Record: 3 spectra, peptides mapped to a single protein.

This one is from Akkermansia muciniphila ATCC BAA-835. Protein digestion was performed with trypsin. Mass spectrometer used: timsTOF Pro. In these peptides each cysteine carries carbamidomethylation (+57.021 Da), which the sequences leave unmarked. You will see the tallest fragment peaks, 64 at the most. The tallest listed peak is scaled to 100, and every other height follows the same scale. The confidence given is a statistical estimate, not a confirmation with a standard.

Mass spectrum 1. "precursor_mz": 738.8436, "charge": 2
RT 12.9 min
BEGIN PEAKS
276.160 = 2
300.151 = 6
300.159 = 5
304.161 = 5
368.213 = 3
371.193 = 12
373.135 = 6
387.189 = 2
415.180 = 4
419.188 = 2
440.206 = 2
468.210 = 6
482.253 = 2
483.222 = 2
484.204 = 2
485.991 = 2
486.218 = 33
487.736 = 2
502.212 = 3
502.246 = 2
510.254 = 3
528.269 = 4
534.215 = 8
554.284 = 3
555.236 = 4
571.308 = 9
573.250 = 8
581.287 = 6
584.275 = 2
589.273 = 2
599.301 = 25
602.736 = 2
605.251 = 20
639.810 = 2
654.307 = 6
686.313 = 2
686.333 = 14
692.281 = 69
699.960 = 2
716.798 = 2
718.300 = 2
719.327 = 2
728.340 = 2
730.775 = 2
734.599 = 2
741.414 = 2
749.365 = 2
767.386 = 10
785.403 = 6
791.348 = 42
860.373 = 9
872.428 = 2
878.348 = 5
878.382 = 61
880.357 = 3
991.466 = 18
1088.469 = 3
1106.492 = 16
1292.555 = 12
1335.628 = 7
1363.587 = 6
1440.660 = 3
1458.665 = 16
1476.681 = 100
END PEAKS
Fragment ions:
y2 +ER 304.161
y3 +D 419.188
y4 +D 534.215
y5 +A 605.251
y6 +S 692.281
y7 +V 791.348
y8 +S 878.382
y9 +L 991.466
y10 +D 1106.492
y11++ +A 589.273
y12 +D 1292.555
y13 +A 1363.587
b4 371.193
b5 +D 486.218
b6 +L 599.301
b7 +S 686.333
b8 +V 785.403
b9 +S 872.428
y8-H2O 860.373
b5-H2O 468.210
b6-H2O 581.287
b8-H2O 767.386
a6 571.308
p 1476.681
internal ADAD 373.135
internal ADLS 387.189
internal DADL 415.180
Ranked matches: {"LADADLSVSADDER": "99%"}

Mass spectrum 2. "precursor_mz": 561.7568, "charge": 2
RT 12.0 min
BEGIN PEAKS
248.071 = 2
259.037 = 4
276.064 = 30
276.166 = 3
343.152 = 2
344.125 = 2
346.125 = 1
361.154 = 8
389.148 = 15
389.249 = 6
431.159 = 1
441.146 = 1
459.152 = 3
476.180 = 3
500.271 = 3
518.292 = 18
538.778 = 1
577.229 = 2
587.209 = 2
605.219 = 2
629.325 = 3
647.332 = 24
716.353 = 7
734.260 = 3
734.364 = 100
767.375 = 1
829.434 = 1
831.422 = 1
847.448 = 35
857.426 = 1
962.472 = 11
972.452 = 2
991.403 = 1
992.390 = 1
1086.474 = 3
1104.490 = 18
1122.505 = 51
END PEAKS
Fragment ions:
y2 +TR 276.166
y3 +I 389.249
y4 +E 518.292
y5 +E 647.332
y6 +S 734.364
y7 +I 847.448
y8 +D 962.472
b2 +CD 276.064
b3 +I 389.148
b4 +S 476.180
b5 +E 605.219
b6 +E 734.260
y5-H2O 629.325
y6-H2O 716.353
y7-H2O 829.434
b5-H2O 587.209
a2 248.071
a3 361.154
a5 577.229
p 1122.505
internal SEE 346.125
Ranked matches: {"CDISEEITR": "99%"}

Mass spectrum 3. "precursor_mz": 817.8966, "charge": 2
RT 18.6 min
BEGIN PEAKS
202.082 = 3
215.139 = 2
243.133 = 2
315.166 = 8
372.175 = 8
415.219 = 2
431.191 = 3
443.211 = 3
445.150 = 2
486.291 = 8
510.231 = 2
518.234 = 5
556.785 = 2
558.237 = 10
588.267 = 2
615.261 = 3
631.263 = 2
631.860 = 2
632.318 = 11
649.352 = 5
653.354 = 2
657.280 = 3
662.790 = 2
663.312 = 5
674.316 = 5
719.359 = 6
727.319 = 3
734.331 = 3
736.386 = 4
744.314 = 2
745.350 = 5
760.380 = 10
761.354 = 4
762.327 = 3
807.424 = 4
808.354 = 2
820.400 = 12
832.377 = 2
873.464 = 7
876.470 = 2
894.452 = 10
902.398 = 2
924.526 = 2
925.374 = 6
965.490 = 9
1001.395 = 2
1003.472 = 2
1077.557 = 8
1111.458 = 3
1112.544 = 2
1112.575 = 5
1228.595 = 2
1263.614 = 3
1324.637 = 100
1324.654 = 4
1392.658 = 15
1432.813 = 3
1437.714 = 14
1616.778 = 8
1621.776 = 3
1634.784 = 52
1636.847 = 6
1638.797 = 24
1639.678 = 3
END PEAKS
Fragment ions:
y5 632.318
y6 +Q 760.380
y7 +L 873.464
y9 +GF 1077.557
y11 +AD 1263.614
y12 +E 1392.658
y13++ +E 761.354
b2 +LE 243.133
b3 +E 372.175
b4 +A 443.211
b5 +D 558.237
b6 +G 615.261
b7 +F 762.327
b9 +LQ 1003.472
b7-H2O 744.314
a2 215.139
a4 415.219
a7 734.331
p 1634.784
Ranked matches: {"LEEADGFLQLDEQK": "99%"}

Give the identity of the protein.
YicC family protein (Amuc_1488, B2UL37).

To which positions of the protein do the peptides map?
LEEADGFLQLDEQK (70-83), LADADLSVSADDER (191-204), CDISEEITR (216-224).

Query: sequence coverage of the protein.
37 of 291 residues (13%).